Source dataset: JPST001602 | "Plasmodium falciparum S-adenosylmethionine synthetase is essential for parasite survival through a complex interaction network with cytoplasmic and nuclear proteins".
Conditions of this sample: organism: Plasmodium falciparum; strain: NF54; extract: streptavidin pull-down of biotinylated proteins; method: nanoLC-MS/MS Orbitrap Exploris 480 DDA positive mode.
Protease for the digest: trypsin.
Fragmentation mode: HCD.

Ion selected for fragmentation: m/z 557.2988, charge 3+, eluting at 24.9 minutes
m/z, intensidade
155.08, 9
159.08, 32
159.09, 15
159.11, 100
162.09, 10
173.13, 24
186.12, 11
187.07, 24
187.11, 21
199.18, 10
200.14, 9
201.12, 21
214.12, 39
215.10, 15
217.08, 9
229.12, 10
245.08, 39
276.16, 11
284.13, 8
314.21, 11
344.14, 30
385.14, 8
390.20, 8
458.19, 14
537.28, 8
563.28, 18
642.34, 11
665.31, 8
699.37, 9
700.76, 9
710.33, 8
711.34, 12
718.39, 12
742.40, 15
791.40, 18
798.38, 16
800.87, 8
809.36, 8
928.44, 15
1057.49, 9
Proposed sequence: SVSIILEHSENVNTK
Certainty: very likely
Other contenders: none in contention
PTMs: none
Molecular formula: C71H120N20O26
Mass error: +3.8 ppm
Explained intensity: 30%
Backbone bonds with an ion: 5 of 14
Precursor neutral mass: 1668.875 Da
Residues whose order the peaks leave open: S1-V2, S3-I4, S9-K15
Annotation: 791.40 (y7+); 928.44 (y8+); 1057.49 (y9+); 642.34 (y11++); 742.40 (y13++); 187.11 (b2+); 159.11 (a2+); 314.21 (SII internal)